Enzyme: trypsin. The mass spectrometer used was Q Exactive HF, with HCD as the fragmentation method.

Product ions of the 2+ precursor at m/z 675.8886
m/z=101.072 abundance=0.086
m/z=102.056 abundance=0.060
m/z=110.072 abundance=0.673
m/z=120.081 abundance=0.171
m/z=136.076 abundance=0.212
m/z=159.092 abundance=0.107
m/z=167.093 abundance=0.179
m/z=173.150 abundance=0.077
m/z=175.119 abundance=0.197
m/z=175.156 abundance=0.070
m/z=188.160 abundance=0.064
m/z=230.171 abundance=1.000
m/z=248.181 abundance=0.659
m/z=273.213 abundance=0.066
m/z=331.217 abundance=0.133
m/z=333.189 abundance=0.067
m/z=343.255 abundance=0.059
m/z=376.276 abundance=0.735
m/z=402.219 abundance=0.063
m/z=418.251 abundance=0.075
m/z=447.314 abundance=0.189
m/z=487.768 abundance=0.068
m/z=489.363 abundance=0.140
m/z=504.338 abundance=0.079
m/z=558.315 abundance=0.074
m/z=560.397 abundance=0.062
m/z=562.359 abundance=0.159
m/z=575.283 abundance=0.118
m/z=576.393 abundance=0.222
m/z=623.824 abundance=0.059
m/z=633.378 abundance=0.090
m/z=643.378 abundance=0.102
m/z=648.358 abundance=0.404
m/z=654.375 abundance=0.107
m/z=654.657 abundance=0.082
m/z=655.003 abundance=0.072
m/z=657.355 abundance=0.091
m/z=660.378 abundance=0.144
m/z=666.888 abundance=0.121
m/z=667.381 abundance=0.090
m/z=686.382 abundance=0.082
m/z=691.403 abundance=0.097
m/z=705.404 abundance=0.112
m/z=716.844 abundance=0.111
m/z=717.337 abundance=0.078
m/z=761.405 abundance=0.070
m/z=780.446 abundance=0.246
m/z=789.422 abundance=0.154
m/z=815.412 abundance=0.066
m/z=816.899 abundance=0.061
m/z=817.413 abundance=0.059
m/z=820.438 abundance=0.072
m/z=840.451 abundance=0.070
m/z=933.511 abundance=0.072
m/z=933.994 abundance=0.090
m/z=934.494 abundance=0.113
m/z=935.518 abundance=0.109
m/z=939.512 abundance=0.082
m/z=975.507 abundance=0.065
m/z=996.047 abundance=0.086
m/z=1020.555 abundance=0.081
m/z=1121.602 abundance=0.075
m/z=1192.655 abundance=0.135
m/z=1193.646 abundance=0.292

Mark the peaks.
[(376.276, "y1 +K[TMT6plex]"), (562.359, "y2 +W"), (691.403, "y3 +E"), (820.438, "y4 +E"), (933.511, "y5 +L"), (1020.555, "y6 +S"), (331.217, "b1 +[TMT6plex]-T"), (418.251, "b2 +S"), (660.378, "b4 +LE"), (789.422, "b5 +E"), (975.507, "b6 +W"), (666.888, "precursor-H2O^2"), (667.381, "precursor-NH3^2"), (102.056, "Imm-E"), (159.092, "Imm-W"), (230.171, "cleaved tag")]

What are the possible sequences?
#1 [TMT6plex]-TSLEEWK[TMT6plex] (99%)